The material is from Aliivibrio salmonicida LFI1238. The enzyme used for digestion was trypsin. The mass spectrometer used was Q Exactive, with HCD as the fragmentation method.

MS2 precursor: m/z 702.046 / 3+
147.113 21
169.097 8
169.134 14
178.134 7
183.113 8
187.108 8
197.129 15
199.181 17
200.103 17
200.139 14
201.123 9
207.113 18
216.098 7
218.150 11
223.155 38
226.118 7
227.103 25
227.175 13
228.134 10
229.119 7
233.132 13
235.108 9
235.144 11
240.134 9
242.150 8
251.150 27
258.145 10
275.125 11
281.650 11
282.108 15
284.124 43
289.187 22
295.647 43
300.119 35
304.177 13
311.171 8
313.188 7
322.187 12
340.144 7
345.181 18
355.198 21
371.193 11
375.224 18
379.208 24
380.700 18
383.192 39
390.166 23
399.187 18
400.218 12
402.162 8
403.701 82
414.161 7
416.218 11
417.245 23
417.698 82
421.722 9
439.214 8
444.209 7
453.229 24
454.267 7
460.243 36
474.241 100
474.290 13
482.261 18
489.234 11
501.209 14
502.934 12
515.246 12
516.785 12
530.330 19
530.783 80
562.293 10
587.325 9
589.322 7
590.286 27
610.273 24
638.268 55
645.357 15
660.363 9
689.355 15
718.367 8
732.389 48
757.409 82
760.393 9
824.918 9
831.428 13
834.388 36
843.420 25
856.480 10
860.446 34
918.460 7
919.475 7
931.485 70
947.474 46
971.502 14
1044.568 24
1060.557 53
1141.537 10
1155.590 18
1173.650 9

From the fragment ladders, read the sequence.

The precursor is at m/z 702.046, its charge is 3+, and its neutral mass is 2103.116 Da.

y series (read from the C-terminus; start 19.018, water plus a proton):
y1 147.113: +128.095 = K
y2 218.150: +71.037 = A
y3 289.187: +71.037 = A
y4 417.245: +128.058 = Q
y5 530.330: +113.085 = L/I
y6 645.357: +115.027 = D
y7 732.389: +87.032 = S
y8 860.446: +128.057 = Q
y9 931.485: +71.039 = A
y10 1044.568: +113.083 = L/I
Final y -> MH+: 1059.56 = residues left unassigned

b ladder as read from the N-terminus, with a proton (1.007) as the base:
b2 235.108: +234.101 = maybe A + Y, or F + S, or H + P; order not shown
b4 501.209: +266.101 = maybe E + H; order not shown
b5 638.268: +137.059 = H
b7 834.388: +196.120 = maybe P + V; order not shown
b8 947.474: +113.086 = L/I
b9 1060.557: +113.083 = L/I
b10 1173.650: +113.093 = L/I

These steps get as far as <234.101><266.101>H<196.120>LLLAQSDLQAAK, leaving the gaps open. I and L are not distinguished.

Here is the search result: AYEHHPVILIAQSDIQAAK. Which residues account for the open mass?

AY accounts for the 234.101 gap (calc. 234.100).
EH accounts for the 266.101 gap (calc. 266.102).
PV accounts for the 196.120 gap (calc. 196.121).
Peptide mass: 2103.111 Da (calculated).

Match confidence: 0.99
Ions assigned: y1 147.113, y2 218.150, y3 289.187, y4 417.245, y5 530.330, y6 645.357, y7 732.389, y8 860.446, y9 931.485, y10 1044.568, b2 235.108, b4 501.209, b5 638.268, b7 834.388, b7++ 417.698, b8 947.474, b8++ 474.241, b9 1060.557, b9++ 530.783, b10 1173.650, b10++ 587.325, y2-H2O 200.139, y2-NH3 201.123, y4-NH3 400.218, y8-NH3 843.420, y8-H2O++ 421.722, a2 207.113, a5 610.273, a8 919.475, int. PV-CO 169.134, int. PV 197.129, int. IL-CO 199.181, int. AQ 200.103, int. QS 216.098, int. IL 227.175, int. DI 229.119, int. IQ 242.150, int. HH 275.125, int. IAQ 313.188, int. AQSD 402.162, int. QSDI 444.209
Further peaks fit a co-eluting peptide: HIAMHVAASKPEYVNPSDVPADVVEK, charge 4, m/z 701.61; its peaks: b2 251.150, b3 322.187, y3 375.224, b4 453.229, y4 474.290, y5 589.322, b5 590.286, b6 689.355, y7 757.409, b7 760.393, b8 831.428, y8 856.480, b9 918.460, y9 971.502, y11 1155.590